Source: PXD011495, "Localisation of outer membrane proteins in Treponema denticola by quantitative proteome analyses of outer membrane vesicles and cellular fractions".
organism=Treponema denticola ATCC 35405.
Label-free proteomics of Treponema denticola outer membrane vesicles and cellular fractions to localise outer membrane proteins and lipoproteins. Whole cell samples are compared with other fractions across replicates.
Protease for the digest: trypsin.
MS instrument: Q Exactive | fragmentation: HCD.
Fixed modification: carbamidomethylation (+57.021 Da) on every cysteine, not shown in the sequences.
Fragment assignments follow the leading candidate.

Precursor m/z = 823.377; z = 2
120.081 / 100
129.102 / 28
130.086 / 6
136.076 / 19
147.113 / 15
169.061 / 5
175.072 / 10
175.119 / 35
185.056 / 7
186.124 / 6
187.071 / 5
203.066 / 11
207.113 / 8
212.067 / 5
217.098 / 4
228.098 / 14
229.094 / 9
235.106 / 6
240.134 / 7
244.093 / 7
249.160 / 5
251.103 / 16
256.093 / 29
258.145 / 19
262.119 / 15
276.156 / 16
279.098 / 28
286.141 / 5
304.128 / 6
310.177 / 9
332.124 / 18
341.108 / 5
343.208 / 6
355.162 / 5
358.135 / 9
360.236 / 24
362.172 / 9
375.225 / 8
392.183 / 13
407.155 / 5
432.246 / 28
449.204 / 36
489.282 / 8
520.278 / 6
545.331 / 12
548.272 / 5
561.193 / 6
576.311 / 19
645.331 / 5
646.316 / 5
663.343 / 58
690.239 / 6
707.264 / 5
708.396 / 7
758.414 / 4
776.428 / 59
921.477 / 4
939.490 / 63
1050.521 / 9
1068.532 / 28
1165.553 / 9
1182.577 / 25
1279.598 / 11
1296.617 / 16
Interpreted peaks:
y1 +R 175.119
y3 +GK 360.236
y4 +E 489.282
y5 +S 576.311
y6 +S 663.343
y7 +L 776.428
y8 +Y 939.490
y9 +E 1068.532
y10 +N 1182.577
y11 +N 1296.617
b2 +DS 203.066
b6 707.264
y3-NH3 343.208
y6-H2O 645.331
y6-NH3 646.316
y7-H2O 758.414
y8-H2O 921.477
y9-H2O 1050.521
y10-NH3 1165.553
y11-NH3 1279.598
b2-H2O 185.056
b3-H2O 332.124
b5-NH3 561.193
b6-NH3 690.239
a2 175.072
internal-EG-H2O 169.061
internal-GK 186.124
internal-EG 187.071
internal-SF-CO 207.113
internal-SF-H2O 217.098
internal-NN 229.094
internal-SF 235.106
internal-NE 244.093
internal-FN 262.119
internal-NNE 358.135
internal-NEY 407.155
imm(F) 120.081
imm(Y) 136.076
Candidate: DSFNNEYLSSEGKR 99%
Modified residues: none; Elemental formula: C69H104N20O27; Calculated mass: 1644.7380 Da; Matched intensity: 66%; Order not shown by the fragments: D1-S2, G12-K13